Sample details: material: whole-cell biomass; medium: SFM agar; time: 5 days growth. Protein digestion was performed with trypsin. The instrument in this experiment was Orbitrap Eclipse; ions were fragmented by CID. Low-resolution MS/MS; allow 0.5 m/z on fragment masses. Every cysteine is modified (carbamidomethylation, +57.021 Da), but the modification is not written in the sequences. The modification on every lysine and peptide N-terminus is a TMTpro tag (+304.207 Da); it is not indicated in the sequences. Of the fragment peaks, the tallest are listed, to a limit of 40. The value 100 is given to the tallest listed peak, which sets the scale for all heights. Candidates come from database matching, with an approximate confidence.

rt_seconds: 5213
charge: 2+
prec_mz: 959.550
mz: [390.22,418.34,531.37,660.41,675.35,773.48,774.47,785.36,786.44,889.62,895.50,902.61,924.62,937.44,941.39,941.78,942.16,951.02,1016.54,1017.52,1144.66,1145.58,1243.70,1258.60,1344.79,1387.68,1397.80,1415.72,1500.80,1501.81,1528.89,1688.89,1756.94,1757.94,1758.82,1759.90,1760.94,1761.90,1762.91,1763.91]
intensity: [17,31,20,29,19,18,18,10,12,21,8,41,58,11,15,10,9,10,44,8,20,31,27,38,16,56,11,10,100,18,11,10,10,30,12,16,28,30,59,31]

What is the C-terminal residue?
The residue is arginine (R).

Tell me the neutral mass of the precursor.
1917.085 Da, from (m/z − 1.00728) × 2.

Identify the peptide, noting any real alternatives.
IIELENQVTALQSR 99%

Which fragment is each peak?
m/z 1500.80: y13
m/z 1387.68: y12
m/z 1016.54: y9 or b6
m/z 902.61: b5 or y8
m/z 1258.60: y11
m/z 418.34: b1
m/z 1145.58: y10
m/z 660.41: b3
m/z 1243.70: b8
m/z 1144.66: b7
m/z 531.37: b2
m/z 675.35: y6
m/z 773.48: b4
m/z 1501.81: y13 isotope
m/z 774.47: y7
m/z 390.22: y3
m/z 1344.79: b9
m/z 1528.89: b11
m/z 1397.80: b10-H2O
m/z 1415.72: b10

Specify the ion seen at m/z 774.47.
The peak at m/z 774.47 belongs to y7, i.e. the last 7 residues (VTALQSR), charge 1+.

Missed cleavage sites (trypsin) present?
Count: 0.